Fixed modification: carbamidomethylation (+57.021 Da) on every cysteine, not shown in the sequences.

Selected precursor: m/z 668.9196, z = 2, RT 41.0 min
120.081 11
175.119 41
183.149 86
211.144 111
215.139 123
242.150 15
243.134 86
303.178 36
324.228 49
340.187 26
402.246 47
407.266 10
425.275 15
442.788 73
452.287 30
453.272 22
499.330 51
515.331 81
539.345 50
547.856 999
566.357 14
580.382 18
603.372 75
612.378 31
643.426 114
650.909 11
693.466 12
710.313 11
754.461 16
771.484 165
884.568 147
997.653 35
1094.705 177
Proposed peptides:
  LEPLLQKLVQR: 99%
Theoretical neutral mass: 1335.8238 Da
Error: +0.6 ppm
Share of listed intensity explained: 98%
Cleavages seen: 10 of 10
Precursor neutral mass: 1335.825 Da
Residues the ladder does not order: none
Identified fragments:
120.081 11 unknown
175.119 41 y1
183.149 86 internal PL-CO
211.144 111 internal PL
215.139 123 a2
242.150 15 internal LQ
243.134 86 b2
303.178 36 y2
324.228 49 internal PLL
340.187 26 b3
402.246 47 y3
407.266 10 unknown
425.275 15 a4
442.788 73 y7²⁺
452.287 30 internal PLLQ
453.272 22 b4
499.330 51 y8²⁺
515.331 81 y4
539.345 50 y9-NH3²⁺
547.856 999 y9²⁺
566.357 14 b5
580.382 18 internal PLLQK
603.372 75 y10-H2O²⁺
612.378 31 y10²⁺
643.426 114 y5
650.909 11 unknown
693.466 12 internal PLLQKL
710.313 11 unknown
754.461 16 y6-NH3
771.484 165 y6
884.568 147 y7
997.653 35 y8
1094.705 177 y9

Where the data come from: Experimental condition: run type: standard. Precursors were fragmented using HCD. These are synthetic peptides, not a digest.